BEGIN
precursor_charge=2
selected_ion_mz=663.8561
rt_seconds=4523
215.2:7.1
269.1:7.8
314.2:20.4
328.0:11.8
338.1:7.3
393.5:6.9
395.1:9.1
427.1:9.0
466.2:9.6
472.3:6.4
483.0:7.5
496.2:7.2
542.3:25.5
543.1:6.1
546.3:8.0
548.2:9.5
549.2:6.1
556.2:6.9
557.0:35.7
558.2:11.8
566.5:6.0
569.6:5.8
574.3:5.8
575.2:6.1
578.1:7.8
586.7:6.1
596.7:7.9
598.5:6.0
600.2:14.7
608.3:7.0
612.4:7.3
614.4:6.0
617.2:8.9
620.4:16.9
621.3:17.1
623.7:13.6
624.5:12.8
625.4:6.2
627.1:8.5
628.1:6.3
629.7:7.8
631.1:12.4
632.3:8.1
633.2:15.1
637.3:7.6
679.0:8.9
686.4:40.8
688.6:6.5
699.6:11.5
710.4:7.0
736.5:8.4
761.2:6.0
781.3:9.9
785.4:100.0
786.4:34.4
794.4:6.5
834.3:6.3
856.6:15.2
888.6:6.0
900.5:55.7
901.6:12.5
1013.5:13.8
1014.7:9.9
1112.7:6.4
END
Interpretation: DVVLDPAANVSAR
Estimated probability: 99%
Elemental formula: C56H95N17O20 | Mass error: +2.8 ppm | Cleavages seen: 6 of 12 | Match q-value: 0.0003 | Neutral mass: 1325.698 Da
Ion assignments: 785.4 = y8 | 900.5 = y9 | 557.0 = y11 2+ | 786.4 = y8 13C | 542.3 = b5 | 314.2 = b3 | 621.3 = b6-H2O | 600.2 = y6-NH3 | 1013.5 = y10 | 901.6 = y9 13C | 781.3 = b8 | 1014.7 = y10 13C | 427.1 = b4 | 617.2 = y6 | 546.3 = y5 | 215.2 = b2 | 710.4 = b7 | 1112.7 = y11 | 543.1 = b5 13C

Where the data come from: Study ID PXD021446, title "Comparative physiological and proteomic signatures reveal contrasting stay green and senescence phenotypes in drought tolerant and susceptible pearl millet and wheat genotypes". Species listed for the study: Triticum aestivum and [Pennisetum] glaucum subsp. monodii. Cleaved with trypsin. Instrument: LTQ Orbitrap Elite (fragmentation by CID). The fragment scans are low resolution (about ±0.5 m/z).